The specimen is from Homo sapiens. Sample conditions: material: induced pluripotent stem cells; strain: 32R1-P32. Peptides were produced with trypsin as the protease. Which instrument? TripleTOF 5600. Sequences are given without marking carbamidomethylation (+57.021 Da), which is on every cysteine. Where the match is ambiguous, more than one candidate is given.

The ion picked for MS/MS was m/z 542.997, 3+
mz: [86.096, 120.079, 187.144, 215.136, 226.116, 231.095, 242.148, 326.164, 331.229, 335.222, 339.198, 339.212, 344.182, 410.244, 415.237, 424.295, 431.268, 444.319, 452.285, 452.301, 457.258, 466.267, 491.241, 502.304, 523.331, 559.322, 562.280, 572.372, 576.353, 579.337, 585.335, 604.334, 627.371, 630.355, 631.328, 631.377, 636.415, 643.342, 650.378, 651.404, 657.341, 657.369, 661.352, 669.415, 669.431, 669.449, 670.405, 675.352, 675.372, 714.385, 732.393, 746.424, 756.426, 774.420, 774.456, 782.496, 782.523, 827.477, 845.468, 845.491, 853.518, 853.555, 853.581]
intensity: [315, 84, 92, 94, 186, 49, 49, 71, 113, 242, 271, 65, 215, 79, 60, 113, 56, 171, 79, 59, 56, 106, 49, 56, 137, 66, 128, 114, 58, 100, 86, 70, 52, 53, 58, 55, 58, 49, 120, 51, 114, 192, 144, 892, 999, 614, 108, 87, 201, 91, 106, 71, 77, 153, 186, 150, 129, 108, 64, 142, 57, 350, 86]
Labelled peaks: 331.229 (y3) | 444.319 (y4) | 572.372 (y5) | 669.431 (y6) | 335.222 (y6^2) | 782.523 (y7) | 853.555 (y8) | 215.136 (b2) | 344.182 (b3) | 457.258 (b4) | 604.334 (b5) | 675.372 (b6) | 845.468 (b8) | 657.369 (b6-18) | 756.426 (b7-18) | 827.477 (b8-18) | 187.144 (a2) | 226.116 (internal PQ) | 231.095 (internal TE) | 242.148 (internal QL) | 431.268 (internal LFAV) | 452.285 (internal LPQL) | 86.096 (imm. L/I) | 120.079 (imm. F)
Call: ITELFAVALPQLLAK
ID confidence: 99%
Modified residues: none
Molecular formula: C78H131N17O20
Matched intensity: 45%
Bond coverage: 11 of 14
Residues the ladder does not order: I1-T2, L13-K15